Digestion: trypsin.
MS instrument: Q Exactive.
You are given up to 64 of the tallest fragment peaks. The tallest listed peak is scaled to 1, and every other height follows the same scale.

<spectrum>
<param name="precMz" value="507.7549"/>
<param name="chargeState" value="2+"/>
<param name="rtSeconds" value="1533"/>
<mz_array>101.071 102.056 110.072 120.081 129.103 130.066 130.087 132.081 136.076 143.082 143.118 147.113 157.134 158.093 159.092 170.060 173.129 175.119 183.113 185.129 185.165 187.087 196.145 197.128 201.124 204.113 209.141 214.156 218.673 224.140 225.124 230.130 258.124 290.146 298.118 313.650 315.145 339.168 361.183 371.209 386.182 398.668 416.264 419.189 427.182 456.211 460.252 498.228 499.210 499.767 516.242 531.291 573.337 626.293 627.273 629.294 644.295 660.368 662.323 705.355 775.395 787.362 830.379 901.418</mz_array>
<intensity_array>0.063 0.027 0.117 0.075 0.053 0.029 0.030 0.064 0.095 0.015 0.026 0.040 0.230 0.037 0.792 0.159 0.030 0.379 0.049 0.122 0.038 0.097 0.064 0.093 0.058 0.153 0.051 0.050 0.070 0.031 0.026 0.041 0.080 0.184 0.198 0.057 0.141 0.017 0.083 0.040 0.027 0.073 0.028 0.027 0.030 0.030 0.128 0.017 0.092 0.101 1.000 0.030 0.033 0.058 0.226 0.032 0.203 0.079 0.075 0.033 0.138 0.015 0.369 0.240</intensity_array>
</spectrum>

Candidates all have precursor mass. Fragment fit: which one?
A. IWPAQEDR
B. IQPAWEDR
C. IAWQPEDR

C

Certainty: confident, 99%
Peak identities:
101.071 immonium Q
102.056 immonium E
157.134 a2
158.093 y1-NH3
159.092 immonium W
175.119 y1
185.129 b2
230.130 AW-CO internal
258.124 AW internal
290.146 y2
313.650 y5-H2O++
315.145 WQ internal
371.209 b3
386.182 AWQ internal
419.189 y3
498.228 y4-H2O
499.210 y4-NH3
516.242 y4
626.293 y5-H2O
627.273 y5-NH3
644.295 y5
830.379 y6
901.418 y7